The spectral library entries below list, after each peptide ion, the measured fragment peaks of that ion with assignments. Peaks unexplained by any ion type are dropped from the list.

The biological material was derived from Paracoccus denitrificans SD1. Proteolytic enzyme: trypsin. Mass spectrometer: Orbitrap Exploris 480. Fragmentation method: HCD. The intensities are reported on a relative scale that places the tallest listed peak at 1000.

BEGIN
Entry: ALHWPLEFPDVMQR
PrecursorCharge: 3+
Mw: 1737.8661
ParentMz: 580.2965
m/z;Abund;Annotation
994.512;94;b8
892.438;107;y7
847.447;268;b7
745.365;1000;y6
728.343;42;y6-NH3
718.403;110;b6
648.312;459;y5
605.319;34;b5
533.287;507;y4
508.267;308;b4
480.270;42;a4
446.721;90;y7^2
434.218;208;y3
424.228;44;b7^2
373.186;666;y6^2
364.177;35;y6-H2O^2
340.184;24;PLE internal
324.146;51;HW internal
322.187;418;b3
312.153;44;PDV internal
303.175;40;y2
296.149;24;HW-CO internal
286.151;24;y2-NH3
213.087;182;PD internal
185.092;43;PD-CO internal
175.119;95;y1
159.092;158;imm W
120.081;791;imm F
END
Certainty: 99%

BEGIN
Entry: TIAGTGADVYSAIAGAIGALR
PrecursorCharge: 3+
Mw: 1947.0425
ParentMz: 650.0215
m/z;Abund;Annotation
1162.660;78;y12
1107.536;107;b12
1089.522;113;b12-H2O
1036.493;16;b11
1018.489;101;b11-H2O
999.598;126;y11
949.455;21;b10
912.562;97;y10
841.524;201;y9
786.399;75;b9
768.386;115;b9-H2O
728.441;806;y8
687.325;90;b8
657.404;1000;y7
600.385;138;y6
529.345;177;y5
416.261;318;y4
399.234;14;y4-NH3
359.240;66;y3
343.197;17;b4
325.189;13;b4-H2O
313.187;18;AIAG internal
286.176;49;b3
242.149;21;IAG internal
215.139;256;b2
187.144;499;a2
185.128;57;IA internal
175.120;106;y1
157.134;56;IA-CO internal
136.076;227;imm Y
END
Certainty: 99%

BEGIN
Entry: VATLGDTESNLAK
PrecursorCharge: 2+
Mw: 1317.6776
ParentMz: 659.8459
m/z;Abund;Annotation
1219.605;35;y12
1148.573;182;y11
1047.537;225;y10
934.447;1000;y9
916.435;37;y9-H2O
762.401;199;y7
601.303;70;y12-H2O^2
574.791;20;y11^2
565.788;80;y11-H2O^2
532.309;110;y5
524.270;85;y10^2
445.276;35;y4
367.233;88;b4-H2O
331.234;34;y3
272.160;420;b3
254.150;321;b3-H2O
228.135;86;NL internal
218.150;93;y2
215.139;189;TL internal
197.128;32;TL-H2O internal
187.144;589;TL-CO internal
173.092;78;AT internal
171.113;536;b2
147.113;97;y1
145.097;20;AT-CO internal
143.118;314;a2
130.086;25;y1-NH3
129.102;140;y1-H2O
102.055;19;imm E
END
Certainty: 99%

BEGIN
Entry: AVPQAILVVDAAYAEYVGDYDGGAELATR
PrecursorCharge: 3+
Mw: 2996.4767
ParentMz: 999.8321
m/z;Abund;Annotation
1615.732;99;y15
1486.683;151;y14
1323.617;316;y13
1224.548;1000;y12
1167.527;197;y11
1148.652;86;b12
1052.503;225;y10
889.437;304;y9
792.501;127;b8
774.411;350;y8
717.392;63;y7
693.425;149;b7
622.392;194;PQAILV internal
589.328;91;y5
580.342;116;b6
571.319;165;y5-H2O
523.323;86;PQAIL internal
460.290;104;y4
410.241;117;PQAI internal
364.152;97;YAE internal
347.204;120;y3
297.155;72;PQA internal
276.166;101;y2
END
Certainty: 99%

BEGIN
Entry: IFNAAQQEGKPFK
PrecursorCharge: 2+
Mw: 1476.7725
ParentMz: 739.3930
m/z;Abund;Annotation
1364.694;79;y12
1217.627;598;y11
1200.606;111;y11-NH3
1103.586;390;y10
1032.548;723;y9
961.509;347;y8
944.483;251;y8-NH3
943.495;82;y8-H2O
833.451;231;y7
816.426;200;y7-NH3
730.881;87;parent-NH3^2
705.393;225;y6
682.851;407;y12^2
674.341;59;y12-NH3^2
645.337;77;b6
609.316;414;y11^2
600.805;82;y11-NH3^2
576.350;237;y5
552.295;109;y10^2
519.330;92;y4
516.777;131;y9^2
472.254;90;y8-H2O^2
446.240;188;b4
443.227;84;QEGK internal
418.246;64;a4
404.191;117;FNAA internal
391.234;866;y3
375.202;512;b3
373.225;58;y3-H2O
333.155;209;FNA internal
294.181;119;y2
262.118;223;FN internal
261.160;513;b2
258.109;74;QE internal
257.124;179;QQ internal
245.129;83;PF internal
240.098;59;QE-H2O internal
233.165;1000;a2
217.133;63;PF-CO internal
186.124;93;GK internal
186.087;199;NA internal
158.092;72;NA-CO internal
147.113;204;y1
130.086;79;y1-NH3
129.102;231;y1-H2O
120.081;469;imm F
END
Certainty: 99%

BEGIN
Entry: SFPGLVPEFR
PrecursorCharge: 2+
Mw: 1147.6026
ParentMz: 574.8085
m/z;Abund;Annotation
914.510;450;y8
817.451;343;y7
760.433;109;y6
647.353;265;y5
548.283;907;y4
531.259;37;y4-NH3
457.758;566;y8^2
389.183;32;b4
367.233;248;PGLV internal
322.188;186;y2
268.166;560;PGL internal
245.129;26;FP internal
235.107;132;b2
207.113;602;a2
175.119;296;y1
171.113;29;GL internal
155.081;458;PG internal
120.081;436;imm F
86.097;1000;imm L/I
84.045;108;imm E-H2O
END
Certainty: 99%